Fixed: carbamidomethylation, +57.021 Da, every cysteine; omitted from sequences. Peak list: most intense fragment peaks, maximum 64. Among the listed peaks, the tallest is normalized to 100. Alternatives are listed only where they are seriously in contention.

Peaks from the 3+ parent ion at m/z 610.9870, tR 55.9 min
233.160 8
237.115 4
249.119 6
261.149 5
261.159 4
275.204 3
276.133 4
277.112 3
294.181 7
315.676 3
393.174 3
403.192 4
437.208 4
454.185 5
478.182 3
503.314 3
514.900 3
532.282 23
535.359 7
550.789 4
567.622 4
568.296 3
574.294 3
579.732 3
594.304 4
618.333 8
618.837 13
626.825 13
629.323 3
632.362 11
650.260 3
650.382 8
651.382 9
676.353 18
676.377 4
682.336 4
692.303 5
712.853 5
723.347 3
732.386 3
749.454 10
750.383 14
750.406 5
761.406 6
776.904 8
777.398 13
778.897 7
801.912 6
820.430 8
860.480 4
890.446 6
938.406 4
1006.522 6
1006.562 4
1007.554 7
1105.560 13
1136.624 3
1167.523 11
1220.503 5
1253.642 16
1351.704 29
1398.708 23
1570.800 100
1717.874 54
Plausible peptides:
1. IFATYTQEQVDKIFK - low, 50%
2. LFATYTQEQVDKIFK - low, 50%
These differ only by I and L, which have the same mass.
Measured neutral mass: 1829.939 Da
Interpreted peaks (best match):
m/z 1570.800: y13
m/z 1717.874: y14
m/z 1398.708: y11
m/z 750.383: y12^2
m/z 618.837: y10^2 isotope
m/z 777.398: y13-17^2
m/z 749.454: y6
m/z 776.904: y13-18^2
m/z 618.333: y10^2
m/z 650.382: y5
m/z 294.181: y2
m/z 535.359: y4
m/z 712.853: b12^2
m/z 1006.562: y8
m/z 860.480: y7-17
m/z 261.159: b2
m/z 393.174: int YTQ

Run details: Protease: trypsin.